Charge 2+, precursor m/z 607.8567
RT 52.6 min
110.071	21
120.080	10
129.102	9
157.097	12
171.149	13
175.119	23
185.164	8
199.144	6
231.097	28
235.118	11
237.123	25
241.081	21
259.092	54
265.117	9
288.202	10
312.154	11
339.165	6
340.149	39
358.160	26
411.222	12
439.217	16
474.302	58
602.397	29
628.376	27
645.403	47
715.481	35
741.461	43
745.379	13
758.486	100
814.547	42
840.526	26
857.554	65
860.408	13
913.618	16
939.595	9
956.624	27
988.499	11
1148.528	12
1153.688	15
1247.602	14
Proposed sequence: EEVVLK[Carbamyl]SVLR
Confidence: 90%
Modified residues: carbamylation on K6 | Explained intensity: 66% | Organism: Mus musculus | Neutral mass: 1213.699 Da
Ions assigned:
171.15 → VV-CO internal
175.12 → y1
199.14 → VV internal
231.10 → a2
241.08 → b2-H2O
259.09 → b2
288.20 → y2
340.15 → b3-H2O
358.16 → b3
439.22 → b4-H2O
474.30 → y4
628.38 → y5-NH3
645.40 → y5
741.46 → y6-NH3
758.49 → y6
840.53 → y7-NH3
857.55 → y7
939.60 → y8-NH3
956.62 → y8

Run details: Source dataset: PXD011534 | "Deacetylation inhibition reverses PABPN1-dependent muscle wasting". Sampled organism(s): Mus musculus. The sample: genotype: PABPN1 knockdown (shRNA); extract: acetyl-lysine peptide enrichment. Proteolytic enzyme: trypsin. The instrument in this experiment was Q Exactive.